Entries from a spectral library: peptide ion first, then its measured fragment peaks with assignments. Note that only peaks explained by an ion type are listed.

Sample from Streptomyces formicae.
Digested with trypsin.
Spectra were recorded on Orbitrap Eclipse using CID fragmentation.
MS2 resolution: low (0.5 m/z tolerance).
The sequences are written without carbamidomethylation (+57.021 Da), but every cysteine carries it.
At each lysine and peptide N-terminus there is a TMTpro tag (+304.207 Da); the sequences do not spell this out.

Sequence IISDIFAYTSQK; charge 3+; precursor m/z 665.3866
451.37	999	y1
452.27	121	y1 M+1
465.74	93	y5++
492.33	87	y6-H2O++
497.25	232	b6++
532.85	948	b7++
562.42	76	y2-NH3
579.39	654	y2
580.27	163	y2 M+1
614.39	594	b8++
655.84	173	b9-H2O++
699.39	868	b10-H2O++
750.41	128	y4-NH3
767.49	262	y4
772.44	97	b11++
846.49	170	b5
930.61	76	y5
993.52	147	b6
1064.68	486	b7
1065.61	163	b7 M+1
1227.71	127	b8
Posterior probability: 99%

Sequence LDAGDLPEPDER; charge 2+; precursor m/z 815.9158
304.10	354	y2
390.37	25	a1
418.35	79	b1
499.18	30	y4-NH3
516.20	242	y4
533.30	328	b2
604.42	43	b3
742.41	165	y6
776.45	999	b5
777.55	30	b5 M+1
806.86	44	precursor-H2O++
855.41	940	y7
856.35	141	y7 M+1
889.49	263	b6
1027.52	66	y9
1098.50	409	y10
1099.44	88	y10 M+1
1115.60	431	b8
1116.45	55	b8 M+1
1213.50	155	y11
1214.50	28	y11 M+1
1309.70	20	b10-H2O
1327.65	640	b10
1328.60	108	b10 M+1
1456.63	57	b11
Posterior probability: 99%

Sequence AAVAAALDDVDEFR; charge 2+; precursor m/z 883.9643
305.25	86	y2-NH3
322.19	230	y2
376.29	272	b1
447.30	425	b2
451.24	411	y3
518.31	83	a3
546.37	484	b3
617.39	400	b4
665.33	783	y5
688.44	348	b5
759.48	348	b6
780.39	754	y6
872.53	214	b7
874.96	117	precursor-H2O++
895.41	150	y7
987.63	609	b8
1008.46	195	y8
1079.48	315	y9
1102.59	687	b9
1150.49	475	y10
1201.71	129	b10
1221.56	999	y11
1222.57	119	y11 M+1
1316.69	696	b11
1320.64	553	y12
1391.68	689	y13
1392.64	141	y13 M+1
1445.72	369	b12
1592.67	94	b13
Posterior probability: 99%